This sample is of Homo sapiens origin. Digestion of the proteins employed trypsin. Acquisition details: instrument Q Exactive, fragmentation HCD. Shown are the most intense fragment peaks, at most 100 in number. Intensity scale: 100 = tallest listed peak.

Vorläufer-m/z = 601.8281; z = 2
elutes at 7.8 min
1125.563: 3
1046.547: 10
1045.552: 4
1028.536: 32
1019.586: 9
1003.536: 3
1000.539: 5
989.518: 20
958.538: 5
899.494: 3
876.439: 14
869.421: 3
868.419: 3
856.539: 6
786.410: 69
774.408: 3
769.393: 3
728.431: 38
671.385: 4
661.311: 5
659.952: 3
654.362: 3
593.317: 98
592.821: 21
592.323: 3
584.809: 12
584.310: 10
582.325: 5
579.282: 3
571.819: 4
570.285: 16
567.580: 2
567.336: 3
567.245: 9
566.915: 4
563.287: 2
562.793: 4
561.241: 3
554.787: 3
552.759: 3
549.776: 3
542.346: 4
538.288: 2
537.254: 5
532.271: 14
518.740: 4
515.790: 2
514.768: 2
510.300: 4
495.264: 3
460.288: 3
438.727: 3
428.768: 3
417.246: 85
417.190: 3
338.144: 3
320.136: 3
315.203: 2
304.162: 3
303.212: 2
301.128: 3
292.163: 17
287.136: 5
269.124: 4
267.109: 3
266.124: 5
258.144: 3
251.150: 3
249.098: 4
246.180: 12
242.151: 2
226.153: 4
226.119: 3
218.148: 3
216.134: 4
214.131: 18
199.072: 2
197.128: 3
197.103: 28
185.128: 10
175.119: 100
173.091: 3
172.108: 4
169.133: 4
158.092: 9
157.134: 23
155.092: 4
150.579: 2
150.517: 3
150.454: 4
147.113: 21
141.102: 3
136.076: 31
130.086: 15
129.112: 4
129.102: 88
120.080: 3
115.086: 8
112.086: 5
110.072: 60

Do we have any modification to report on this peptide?
Nope.

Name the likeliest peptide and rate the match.
GRLSKEDIER
Confidence: confident

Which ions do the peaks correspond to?
175.119 y1; 304.162 y2; 417.246 y3; 532.271 y4; 661.311 y5; 876.439 y7; 438.727 y7(2+); 989.518 y8; 495.264 y8(2+); 214.131 b2; 542.346 b5; 671.385 b6; 786.410 b7; 899.494 b8; 1028.536 b9; 514.768 b9(2+); 158.092 y1-NH3; 287.136 y2-NH3; 197.103 b2-NH3; 654.362 b6-NH3; 769.393 b7-NH3; 1000.539 a9; 592.821 parent-H2O(2+); 593.317 parent-NH3(2+); 216.134 int SK; 258.144 int KE; 112.086 imm(R-NH3)